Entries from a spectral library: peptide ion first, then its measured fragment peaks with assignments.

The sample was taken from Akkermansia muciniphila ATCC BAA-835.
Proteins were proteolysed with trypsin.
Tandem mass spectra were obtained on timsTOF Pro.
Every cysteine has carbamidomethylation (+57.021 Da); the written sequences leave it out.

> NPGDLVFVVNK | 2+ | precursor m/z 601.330
- 261.154 (13) "y2"
- 308.091 (8)
- 360.223 (12) "y3"
- 367.125 (7) "b4-NH3"
- 383.193 (5) "internal PGDL"
- 384.150 (8) "b4"
- 393.178 (9)
- 421.175 (5)
- 459.293 (13) "y4"
- 480.207 (13) "b5-NH3"
- 482.260 (7) "internal PGDLV"
- 497.236 (10) "b5"
- 520.239 (4)
- 554.294 (4)
- 568.308 (6) "a6"
- 579.276 (11) "b6-NH3"
- 592.323 (22) "parent-H2O^2+"
- 596.302 (8) "b6"
- 606.359 (55) "y5"
- 616.361 (5)
- 629.326 (6) "internal PGDLVF"
- 631.338 (4)
- 705.426 (51) "y6"
- 715.412 (4)
- 725.346 (6)
- 728.399 (7)
- 743.367 (6) "b7"
- 818.509 (14) "y7"
- 824.419 (6) "b8-H2O"
- 827.474 (5)
- 842.440 (6) "b8"
- 876.475 (4)
- 933.536 (10) "y8"
- 939.483 (13)
- 990.557 (15) "y9"
- 1087.612 (99) "y10"
- 1167.602 (49)
- 1183.639 (43)
- 1200.589 (6)
- 1201.655 (100) "parent"
P(correct): 0.99

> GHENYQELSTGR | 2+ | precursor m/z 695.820
- 324.130 (3) "b3"
- 420.220 (2) "y4"
- 438.171 (2) "b4"
- 533.302 (2) "y5"
- 601.232 (2) "b5"
- 662.345 (3) "y6"
- 686.815 (1) "parent-H2O^2+"
- 686.866 (1)
- 687.308 (4) "parent-NH3^2+"
- 771.377 (1)
- 790.402 (3) "y7"
- 953.462 (1) "y8"
- 1067.503 (1) "y9"
- 1196.551 (2) "y10"
- 1333.616 (4) "y11"
- 1344.578 (2)
- 1355.593 (6)
- 1372.728 (3)
- 1373.609 (7)
- 1389.690 (3)
- 1390.512 (5)
- 1390.628 (100) "parent"
P(correct): 0.99

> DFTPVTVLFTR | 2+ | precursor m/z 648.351
- 231.352 (11)
- 235.102 (11)
- 235.114 (10)
- 263.105 (13) "b2"
- 283.145 (5)
- 298.172 (7)
- 337.157 (4)
- 364.140 (10)
- 392.238 (5)
- 395.221 (6)
- 423.229 (10) "y3"
- 434.290 (3)
- 443.192 (7) "b4-H2O"
- 461.198 (5) "b4"
- 471.227 (5)
- 481.280 (4)
- 484.266 (5)
- 484.315 (5)
- 508.808 (11)
- 517.306 (6) "y9^2+"
- 517.806 (8)
- 524.357 (6)
- 536.288 (4)
- 536.317 (4) "y4"
- 537.318 (6)
- 544.268 (10)
- 547.298 (7)
- 575.317 (6)
- 607.819 (5)
- 639.850 (4) "parent-NH3^2+"
- 650.337 (5)
- 650.365 (9)
- 718.430 (8) "y6-H2O"
- 736.432 (40) "y6"
- 740.438 (4)
- 828.417 (5)
- 859.442 (5)
- 932.553 (100) "y8"
- 985.503 (4)
- 1033.588 (5) "y9"
P(correct): 0.99